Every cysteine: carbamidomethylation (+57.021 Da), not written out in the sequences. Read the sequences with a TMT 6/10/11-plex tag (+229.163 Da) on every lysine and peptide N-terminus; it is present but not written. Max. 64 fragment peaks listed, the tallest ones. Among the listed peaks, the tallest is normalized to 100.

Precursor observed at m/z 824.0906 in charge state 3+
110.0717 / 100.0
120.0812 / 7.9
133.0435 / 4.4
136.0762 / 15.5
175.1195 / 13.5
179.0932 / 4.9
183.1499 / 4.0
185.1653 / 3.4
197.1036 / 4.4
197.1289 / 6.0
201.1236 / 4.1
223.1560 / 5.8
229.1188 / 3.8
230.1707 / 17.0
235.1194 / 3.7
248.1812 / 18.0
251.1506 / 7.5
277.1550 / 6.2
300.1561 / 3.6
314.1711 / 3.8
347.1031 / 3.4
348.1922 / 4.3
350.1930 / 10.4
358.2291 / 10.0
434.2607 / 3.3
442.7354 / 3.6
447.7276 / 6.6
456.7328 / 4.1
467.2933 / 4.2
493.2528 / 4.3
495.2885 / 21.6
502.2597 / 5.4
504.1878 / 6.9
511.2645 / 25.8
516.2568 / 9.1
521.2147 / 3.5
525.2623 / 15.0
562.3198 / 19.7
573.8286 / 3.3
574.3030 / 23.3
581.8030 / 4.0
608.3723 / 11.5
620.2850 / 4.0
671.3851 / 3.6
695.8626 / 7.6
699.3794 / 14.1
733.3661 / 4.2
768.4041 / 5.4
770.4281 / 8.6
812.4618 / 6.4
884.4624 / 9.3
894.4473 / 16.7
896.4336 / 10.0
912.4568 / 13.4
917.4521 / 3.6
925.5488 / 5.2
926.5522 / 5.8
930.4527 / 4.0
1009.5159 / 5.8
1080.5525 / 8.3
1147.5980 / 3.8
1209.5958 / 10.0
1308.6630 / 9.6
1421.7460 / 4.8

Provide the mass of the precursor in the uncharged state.
2469.250 Da [(m/z − 1.00728) × 3].

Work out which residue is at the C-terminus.
Arginine, symbol R.

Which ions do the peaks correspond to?
  175.1195 y1
  521.2147 y4
  620.2850 y5
  733.3661 y6
  896.4336 y7
  1009.5159 y8
  1080.5525 y9
  1209.5958 y10
  1308.6630 y11
  1421.7460 y12
  358.2291 b1
  495.2885 b2
  608.3723 b3
  768.4041 b4
  912.4568 b6
  456.7328 b6++
  525.2623 b7++
  581.8030 b8++
  695.8626 b10++
  504.1878 y4-NH3
  894.4473 b6-H2O
  447.7276 b6-H2O++
  516.2568 b7-H2O++
  467.2933 a2
  884.4624 a6
  201.1236 int(VE-CO)
  223.1560 int(HL-CO)
  229.1188 int(VE)
  251.1506 int(HL)
  277.1550 int(LY)
  300.1561 int(VEA)
  314.1711 int(EAL)
  347.1031 int(CGE)
  348.1922 int(ALY)
  110.0717 imm(H)
  133.0435 imm(C(cam))
  136.0762 imm(Y)
  230.1707 cleaved tag

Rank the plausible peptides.
- QHLCGSHLVEALYLVCGER: 99%

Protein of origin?
Insulin-2 (Ins2, P01326), residues 28 to 46.

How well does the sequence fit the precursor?
A theoretical m/z of 824.0893 puts the error at +1.6 ppm.